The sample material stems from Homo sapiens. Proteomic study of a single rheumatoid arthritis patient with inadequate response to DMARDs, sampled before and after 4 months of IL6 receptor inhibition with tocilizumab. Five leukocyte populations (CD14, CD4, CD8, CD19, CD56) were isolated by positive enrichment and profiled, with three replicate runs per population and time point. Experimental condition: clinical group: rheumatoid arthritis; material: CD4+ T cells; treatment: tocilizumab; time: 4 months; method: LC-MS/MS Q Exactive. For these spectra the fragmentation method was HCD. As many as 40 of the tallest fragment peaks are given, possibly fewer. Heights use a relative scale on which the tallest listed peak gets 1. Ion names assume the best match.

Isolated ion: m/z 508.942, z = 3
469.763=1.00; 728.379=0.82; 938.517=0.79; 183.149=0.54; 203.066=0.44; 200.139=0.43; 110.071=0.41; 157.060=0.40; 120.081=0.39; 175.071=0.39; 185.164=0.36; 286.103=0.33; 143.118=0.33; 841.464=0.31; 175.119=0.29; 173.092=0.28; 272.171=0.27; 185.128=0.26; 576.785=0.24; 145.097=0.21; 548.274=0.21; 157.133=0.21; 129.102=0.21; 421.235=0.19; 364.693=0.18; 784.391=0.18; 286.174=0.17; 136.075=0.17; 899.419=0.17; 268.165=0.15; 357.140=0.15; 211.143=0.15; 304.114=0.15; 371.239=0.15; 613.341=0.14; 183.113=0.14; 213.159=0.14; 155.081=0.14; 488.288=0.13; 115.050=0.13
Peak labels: 110.07 [Imm-H], 136.08 [Imm-Y], 145.10 [int TA-CO], 155.08 [int TA-H2O], 157.13 [int AI-CO], 173.09 [int TA], 175.07 [a2], 175.12 [y1], 183.15 [int PI-CO], 185.13 [int AI], 185.16 [int IV-CO], 203.07 [b2], 211.14 [int PI], 213.16 [int IV], 268.17 [int PIG], 272.17 [y2], 286.10 [b3-H2O], 286.17 [int TAI], 304.11 [b3], 357.14 [b4-H2O], 364.69 [y6^2], 371.24 [y3], 421.24 [y7^2], 469.76 [y8^2], 728.38 [y6], 841.46 [y7], 938.52 [y8]
Leading candidate: SDTAIVPIGYHVPR
Conf.: 99%
Modified residues: none; Formula: C69H109N19O20; Neutral mass: 1523.804 Da; Order not fixed by the main ion series: S1-D2, A4-V6, G9-H11